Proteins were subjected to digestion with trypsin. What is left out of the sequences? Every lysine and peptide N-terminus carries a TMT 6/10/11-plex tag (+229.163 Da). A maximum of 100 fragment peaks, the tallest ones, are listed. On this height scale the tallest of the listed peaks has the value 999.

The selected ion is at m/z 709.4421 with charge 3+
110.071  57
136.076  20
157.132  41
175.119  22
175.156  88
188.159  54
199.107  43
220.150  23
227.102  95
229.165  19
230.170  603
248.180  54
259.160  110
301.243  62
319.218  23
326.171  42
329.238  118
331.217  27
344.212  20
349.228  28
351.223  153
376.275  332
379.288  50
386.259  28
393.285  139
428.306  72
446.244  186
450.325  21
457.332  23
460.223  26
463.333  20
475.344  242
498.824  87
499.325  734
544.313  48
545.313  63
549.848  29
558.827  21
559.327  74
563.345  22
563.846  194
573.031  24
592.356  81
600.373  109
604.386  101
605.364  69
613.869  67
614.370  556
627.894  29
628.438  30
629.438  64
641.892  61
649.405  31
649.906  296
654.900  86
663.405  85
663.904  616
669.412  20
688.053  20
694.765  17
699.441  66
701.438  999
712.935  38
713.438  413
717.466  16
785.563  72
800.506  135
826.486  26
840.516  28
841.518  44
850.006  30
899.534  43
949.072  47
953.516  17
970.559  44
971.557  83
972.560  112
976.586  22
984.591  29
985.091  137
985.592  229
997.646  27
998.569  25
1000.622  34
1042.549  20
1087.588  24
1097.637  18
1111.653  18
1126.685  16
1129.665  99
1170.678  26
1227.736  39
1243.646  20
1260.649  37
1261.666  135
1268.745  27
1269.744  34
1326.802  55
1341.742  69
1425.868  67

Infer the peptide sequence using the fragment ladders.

The precursor sits at m/z 709.4421 with charge 3+, so the neutral mass is 2125.304 Da.

Series: y; read from: C-terminus; start: water plus a proton (19.018):
y1 376.275: +357.257 = K(+229.16)
y2 475.344: +99.069 = V
y3 604.386: +129.042 = E
y4 701.438: +97.052 = P
y5 800.506: +99.068 = V
y7 1000.622: +200.116 = perhaps L/I + S, or T + V (order unknown)
y8 1129.665: +129.043 = E
y10 1341.742: +212.077 = perhaps D + P (order unknown)
Last y ion to whole peptide (MH+): 784.57 = residues left unassigned

b series, read from the N-terminus, beginning at a proton (1.007):
b1 329.238: +328.231 = V with the terminal +229.16
b2 428.306: +99.068 = V
b3 785.563: +357.257 = K(+229.16)
b5 997.646: +212.083 = perhaps D + P (order unknown)
b6 1126.685: +129.039 = E
b7 1227.736: +101.051 = T
b8 1326.802: +99.066 = V
b9 1425.868: +99.066 = V

These singly charged ions give only part of the sequence: VVK[212.083]ETVVPEVK.

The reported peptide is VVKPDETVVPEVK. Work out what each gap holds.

The gap of 212.083 is PD, calculated 212.080.
The peptide's calculated mass is 2125.297 Da.

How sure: firm
Fragment annotation: 376.275 = y1 +K, 475.344 = y2 +V, 604.386 = y3 +E, 701.438 = y4 +P, 351.223 = y4^2, 800.506 = y5 +V, 1000.622 = y7 +TV, 1129.665 = y8 +E, 1341.742 = y10 +PD, 850.006 = y11^2 +K, 899.534 = y12^2 +V, 329.238 = b1 +V, 428.306 = b2 +V, 785.563 = b3 +K, 393.285 = b3^2, 997.646 = b5 +PD, 499.325 = b5^2, 1126.685 = b6 +E, 563.846 = b6^2, 1227.736 = b7 +T, 614.370 = b7^2, 1326.802 = b8 +V, 663.904 = b8^2, 1425.868 = b9 +V, 713.438 = b9^2, 826.486 = b11^2 +PE, 457.332 = y2-18, 1111.653 = y8-18, 605.364 = b7-18^2, 654.900 = b8-18^2, 301.243 = a1, 199.107 = int(PE-28), 227.102 = int(PE), 326.171 = int(VPE), 669.412 = int(VKPD), 230.170 = intact tag